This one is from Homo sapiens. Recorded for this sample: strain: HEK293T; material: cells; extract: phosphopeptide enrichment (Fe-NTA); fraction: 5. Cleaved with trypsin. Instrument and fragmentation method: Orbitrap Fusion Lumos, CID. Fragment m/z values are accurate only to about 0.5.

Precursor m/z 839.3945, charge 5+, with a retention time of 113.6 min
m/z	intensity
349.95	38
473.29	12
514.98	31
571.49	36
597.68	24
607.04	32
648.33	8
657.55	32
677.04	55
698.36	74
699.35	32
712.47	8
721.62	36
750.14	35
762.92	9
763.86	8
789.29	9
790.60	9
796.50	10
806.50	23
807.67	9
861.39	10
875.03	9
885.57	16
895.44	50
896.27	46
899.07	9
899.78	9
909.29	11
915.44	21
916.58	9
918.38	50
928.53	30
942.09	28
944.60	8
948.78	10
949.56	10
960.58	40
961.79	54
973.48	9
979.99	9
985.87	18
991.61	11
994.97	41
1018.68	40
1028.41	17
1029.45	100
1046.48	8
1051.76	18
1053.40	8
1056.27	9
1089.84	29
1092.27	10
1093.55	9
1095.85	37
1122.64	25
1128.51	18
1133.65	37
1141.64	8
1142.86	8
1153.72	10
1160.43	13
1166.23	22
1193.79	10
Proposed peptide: [TMT6plex]-LQDISELLATGAGLS[Phospho]ES[Phospho]EAEPDGDHNITELPQAVAGR - 65%; else [TMT6plex]-LQDISELLATGAGLSES[Phospho]EAEPDGDHNIT[Phospho]ELPQAVAGR - 10%; else [TMT6plex]-LQDISELLATGAGLS[Phospho]ESEAEPDGDHNIT[Phospho]ELPQAVAGR - 5%
The doubt is over which residue is modified.
Protein match: Suppressor of SWI4 1 homolog (PPAN, Q9NQ55)
Annotation (first sequence): [(349.95, "y7^2+"), (473.29, "y5"), (698.36, "y7"), (762.92, "y21^3+"), (895.44, "y17^2+"), (915.44, "b6"), (916.58, "b6 M+1"), (918.38, "y25^3+"), (1028.41, "b7"), (1093.55, "b18-H2O^2+ or y31^3+"), (1141.64, "b8"), (1153.72, "b20-H3PO4^2+")]